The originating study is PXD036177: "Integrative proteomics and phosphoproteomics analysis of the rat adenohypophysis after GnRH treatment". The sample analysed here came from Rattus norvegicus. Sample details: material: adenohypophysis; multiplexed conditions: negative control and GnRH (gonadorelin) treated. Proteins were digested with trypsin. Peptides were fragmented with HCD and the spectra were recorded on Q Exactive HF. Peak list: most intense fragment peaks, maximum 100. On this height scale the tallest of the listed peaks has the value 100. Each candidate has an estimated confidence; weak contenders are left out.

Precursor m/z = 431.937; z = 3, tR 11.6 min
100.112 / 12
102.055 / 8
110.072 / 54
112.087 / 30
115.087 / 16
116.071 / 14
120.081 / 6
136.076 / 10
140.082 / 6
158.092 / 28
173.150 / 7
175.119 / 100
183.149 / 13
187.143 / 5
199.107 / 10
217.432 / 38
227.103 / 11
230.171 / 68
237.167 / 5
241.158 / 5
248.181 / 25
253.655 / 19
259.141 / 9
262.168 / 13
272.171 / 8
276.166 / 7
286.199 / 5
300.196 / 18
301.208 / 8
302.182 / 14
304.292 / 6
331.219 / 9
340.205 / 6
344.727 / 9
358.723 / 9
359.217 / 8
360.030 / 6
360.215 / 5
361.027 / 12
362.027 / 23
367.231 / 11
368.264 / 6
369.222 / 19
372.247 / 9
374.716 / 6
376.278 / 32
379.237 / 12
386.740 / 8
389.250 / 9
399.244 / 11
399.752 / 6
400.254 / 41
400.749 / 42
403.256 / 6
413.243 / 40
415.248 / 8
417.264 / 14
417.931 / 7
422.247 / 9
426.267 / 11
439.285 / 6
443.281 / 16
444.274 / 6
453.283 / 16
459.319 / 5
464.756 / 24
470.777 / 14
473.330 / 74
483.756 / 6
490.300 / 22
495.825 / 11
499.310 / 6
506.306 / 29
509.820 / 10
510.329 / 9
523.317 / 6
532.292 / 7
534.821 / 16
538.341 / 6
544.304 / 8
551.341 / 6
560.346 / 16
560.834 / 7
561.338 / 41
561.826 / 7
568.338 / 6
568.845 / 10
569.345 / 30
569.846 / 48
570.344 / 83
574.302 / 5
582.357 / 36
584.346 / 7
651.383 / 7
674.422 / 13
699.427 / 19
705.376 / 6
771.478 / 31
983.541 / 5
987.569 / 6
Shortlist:
#1 (tmt)-HRPLATITR (prob. 0.99)
Modifications: a TMT 6/10/11-plex tag on the N-terminus | Elemental formula: C54[13C]4H101N18[15N]O14 | Calculated monoisotopic mass: 1292.7880 Da | Intensity explained: 35% | Bond coverage: 8 of 8 | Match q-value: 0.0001 | Source protein: Grifin (Grifin, O88644) | Taxon: Rattus norvegicus | Order not shown by the fragments: none
Ions assigned:
175.119 → y_1
276.166 → y_2
389.250 → y_3
490.300 → y_4
561.338 → y_5
674.422 → y_6
771.478 → y_7
367.231 → b_1
262.168 → b_2(2+)
453.283 → b_6(2+)
509.820 → b_7(2+)
560.346 → b_8(2+)
158.092 → y_1-NH3
259.141 → y_2-NH3
544.304 → y_5-NH3
272.171 → y_5-H2O(2+)
506.306 → b_2-NH3
253.655 → b_2-NH3(2+)
302.182 → b_3-NH3(2+)
358.723 → b_4-NH3(2+)
444.274 → b_6-H2O(2+)
551.341 → b_8-H2O(2+)
426.267 → precursor-NH3(3+)
110.072 → immonium H
112.087 → immonium R-NH3
230.171 → cleaved tag